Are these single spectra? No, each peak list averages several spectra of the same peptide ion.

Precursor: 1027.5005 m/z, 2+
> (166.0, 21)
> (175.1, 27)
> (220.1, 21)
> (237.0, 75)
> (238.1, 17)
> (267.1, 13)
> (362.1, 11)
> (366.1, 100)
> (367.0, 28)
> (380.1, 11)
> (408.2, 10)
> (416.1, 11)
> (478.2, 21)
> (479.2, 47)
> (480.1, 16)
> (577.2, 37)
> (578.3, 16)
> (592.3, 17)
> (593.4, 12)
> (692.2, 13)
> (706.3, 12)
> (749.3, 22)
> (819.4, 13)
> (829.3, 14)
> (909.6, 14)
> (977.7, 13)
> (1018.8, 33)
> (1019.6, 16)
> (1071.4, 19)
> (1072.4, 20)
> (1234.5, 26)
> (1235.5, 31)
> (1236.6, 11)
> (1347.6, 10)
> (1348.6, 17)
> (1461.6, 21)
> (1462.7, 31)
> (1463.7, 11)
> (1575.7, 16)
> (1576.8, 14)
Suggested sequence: VHELLNLYNQ[Deamidated]HDVSTDR
Reliability: 60%
Also possible: VHELLNLYN[Deamidated]QHDVSTDR, 35%
These differ only in where the modification sits.
Marked peaks, taking the likeliest candidate: 175.1 -> y1, 220.1 -> b2-NH3, 237.0 -> b2, 366.1 -> b3, 367.0 -> b3 13C, 478.2 -> y4, 479.2 -> b4, 480.1 -> b4 13C, 577.2 -> y5, 578.3 -> y5 13C, 592.3 -> b5, 692.2 -> y6, 706.3 -> b6, 819.4 -> b7, 829.3 -> y7, 909.6 -> y15^2+, 1018.8 -> precursor-H2O^2+, 1072.4 -> y9, 1235.5 -> y10, 1236.6 -> y10 13C, 1348.6 -> y11, 1462.7 -> y12, 1463.7 -> y12 13C, 1575.7 -> y13, 1576.8 -> b13

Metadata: The biological source of the sample is Zea mays. Ions fragmented via HCD. Fragment m/z values are accurate only to about 0.5.